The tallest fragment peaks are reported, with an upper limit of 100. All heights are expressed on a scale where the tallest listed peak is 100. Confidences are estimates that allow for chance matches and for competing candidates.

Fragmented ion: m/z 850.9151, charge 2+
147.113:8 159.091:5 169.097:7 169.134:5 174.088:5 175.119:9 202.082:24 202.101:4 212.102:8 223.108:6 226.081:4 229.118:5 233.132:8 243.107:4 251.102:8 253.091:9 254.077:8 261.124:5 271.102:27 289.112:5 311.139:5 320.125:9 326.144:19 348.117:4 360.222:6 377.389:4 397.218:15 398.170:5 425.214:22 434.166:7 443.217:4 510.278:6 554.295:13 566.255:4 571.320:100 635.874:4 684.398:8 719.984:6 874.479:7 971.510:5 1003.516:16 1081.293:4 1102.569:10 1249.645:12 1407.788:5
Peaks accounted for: y1 +K = 147.113, y3 +NV = 360.222, y5 +PN = 571.320, y6 +I = 684.398, y7 +W[Trp->Kynurenin] = 874.479, y8 +E = 1003.516, y9 +V = 1102.569, y10 +F = 1249.645, b2 +NS = 202.082, b3 +S = 289.112, y5-NH3 = 554.295, b3-H2O = 271.102, b4-H2O = 434.166, a2 = 174.088, a3 = 261.124, int PN = 212.102, int SY-CO = 223.108, int VE = 229.118, int SY = 251.102, int YF = 311.139, int EW[Trp->Kynurenin] = 320.125, int PNN = 326.144, int SYF = 398.170, int PNNV = 425.214, int FVEW[Trp->Kynurenin] = 566.255, W immonium = 159.091
Interpretation: NSSYFVEW[Trp->Kynurenin]IPNNVK
Confidence: 0.90
Modified residues: oxidation to kynurenine on W8
Elemental formula: C78H113N19O24
Calculated monoisotopic mass: 1699.8206 Da
Precursor error: -2.9 ppm
Matched intensity: 75%

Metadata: The sample was sourced from Homo sapiens. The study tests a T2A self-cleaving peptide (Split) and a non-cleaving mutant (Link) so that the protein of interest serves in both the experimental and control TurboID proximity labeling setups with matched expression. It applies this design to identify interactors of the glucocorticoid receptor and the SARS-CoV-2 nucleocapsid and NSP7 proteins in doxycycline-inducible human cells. Experimental condition: material: cells; extract: streptavidin pull-down of biotinylated proteins. The digestion used trypsin. Measured on Q Exactive HF. Fragments with a clear isotope pattern were recalculated as singly charged ions.